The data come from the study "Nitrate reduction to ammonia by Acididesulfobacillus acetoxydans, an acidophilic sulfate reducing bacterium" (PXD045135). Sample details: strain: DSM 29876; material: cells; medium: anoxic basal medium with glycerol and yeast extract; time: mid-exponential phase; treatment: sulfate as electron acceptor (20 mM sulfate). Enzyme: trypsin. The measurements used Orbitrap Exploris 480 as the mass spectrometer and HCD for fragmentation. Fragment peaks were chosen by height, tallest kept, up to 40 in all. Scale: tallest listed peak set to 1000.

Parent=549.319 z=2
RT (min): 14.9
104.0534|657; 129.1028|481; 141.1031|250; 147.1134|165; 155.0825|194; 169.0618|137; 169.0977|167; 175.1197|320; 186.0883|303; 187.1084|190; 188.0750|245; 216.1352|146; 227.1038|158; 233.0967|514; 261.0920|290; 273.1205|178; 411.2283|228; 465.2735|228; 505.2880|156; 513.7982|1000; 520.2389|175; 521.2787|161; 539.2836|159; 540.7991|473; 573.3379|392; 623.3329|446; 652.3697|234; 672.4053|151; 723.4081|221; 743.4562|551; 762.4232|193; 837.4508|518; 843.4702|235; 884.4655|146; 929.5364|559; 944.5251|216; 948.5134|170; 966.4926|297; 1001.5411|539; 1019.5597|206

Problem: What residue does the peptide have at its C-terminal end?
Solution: R, arginine.

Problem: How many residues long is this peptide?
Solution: Length: 9 residues.

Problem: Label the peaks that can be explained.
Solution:
y1: 175.12
y6: 743.46
y7: 929.54
y7(2+): 465.27
y8(2+): 513.80
b2: 169.10
y8-17(2+): 505.29
a2: 141.10
precursor-17(2+): 540.80

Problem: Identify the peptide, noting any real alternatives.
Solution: APWNNKLVR
Certainty: 99%
Other possibilities: none found
Further peaks fit a co-eluting peptide: ANSQPEASVLQMDKK (3+), giving y1 147.11, b2 186.09, b3 273.12, y4 521.28, y6 762.42, y9 1019.56